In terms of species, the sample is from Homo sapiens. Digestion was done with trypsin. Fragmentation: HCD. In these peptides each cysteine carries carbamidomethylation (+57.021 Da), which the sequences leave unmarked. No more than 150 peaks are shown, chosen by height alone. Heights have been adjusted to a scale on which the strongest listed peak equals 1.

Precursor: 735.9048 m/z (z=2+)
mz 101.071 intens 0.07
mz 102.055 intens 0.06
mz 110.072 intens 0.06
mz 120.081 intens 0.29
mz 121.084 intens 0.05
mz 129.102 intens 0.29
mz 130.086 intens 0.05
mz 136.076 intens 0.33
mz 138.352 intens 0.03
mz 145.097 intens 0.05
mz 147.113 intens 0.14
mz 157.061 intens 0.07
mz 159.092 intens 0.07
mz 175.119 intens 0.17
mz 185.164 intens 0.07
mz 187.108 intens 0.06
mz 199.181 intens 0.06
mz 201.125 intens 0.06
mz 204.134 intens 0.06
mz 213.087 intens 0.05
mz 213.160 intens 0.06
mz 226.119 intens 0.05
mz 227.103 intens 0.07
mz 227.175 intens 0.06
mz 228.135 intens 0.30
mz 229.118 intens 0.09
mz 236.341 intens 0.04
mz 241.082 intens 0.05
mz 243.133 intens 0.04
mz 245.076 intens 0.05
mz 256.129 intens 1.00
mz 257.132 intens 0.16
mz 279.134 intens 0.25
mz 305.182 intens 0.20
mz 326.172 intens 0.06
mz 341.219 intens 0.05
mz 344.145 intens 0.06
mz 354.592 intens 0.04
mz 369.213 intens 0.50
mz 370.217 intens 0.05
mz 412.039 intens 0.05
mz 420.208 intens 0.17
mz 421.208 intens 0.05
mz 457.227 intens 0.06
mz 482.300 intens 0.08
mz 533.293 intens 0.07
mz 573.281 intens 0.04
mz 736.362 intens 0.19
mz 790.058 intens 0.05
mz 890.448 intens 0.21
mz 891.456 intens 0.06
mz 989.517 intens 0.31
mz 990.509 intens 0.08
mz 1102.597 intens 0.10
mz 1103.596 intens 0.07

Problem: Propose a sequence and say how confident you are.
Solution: [Acetyl]-NVLIVEDIIDTGK [very strong]

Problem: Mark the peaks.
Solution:
- b_2, 256.129
- b_3, 369.213
- y_9, 989.517
- a_2, 228.135
- y_1-H2O, 129.102
- y_8, 890.448
- y_3, 305.182
- y_4, 420.208
- b_2 iso1, 257.132
- y_1, 147.113
- y_10, 1102.597
- int(VE), 229.118
- b_4, 482.300
- b_1, 157.061
- int(VL-CO), 185.164
- y_10 iso1, 1103.596
- y_5, 533.293
- imm. E, 102.055
- int(VE-CO), 201.125
- y_2, 204.134
- int(LI-CO), 199.181
- y_2-NH3, 187.108
- int(VL), 213.160
- y_8 iso1, 891.456
- int(IVED), 457.227
- int(LI), 227.175
- int(VED), 344.145
- b_3 iso1, 370.217
- y_1-NH3, 130.086
- y_4 iso1, 421.208
- a_3, 341.219
- int(ED), 245.076

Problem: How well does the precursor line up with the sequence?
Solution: By calculation the m/z is 735.9061, which means an error of -1.8 ppm.

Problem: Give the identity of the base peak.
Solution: The peak at m/z 256.129 belongs to b_2, i.e. the first 2 residues (NV), charge 1+.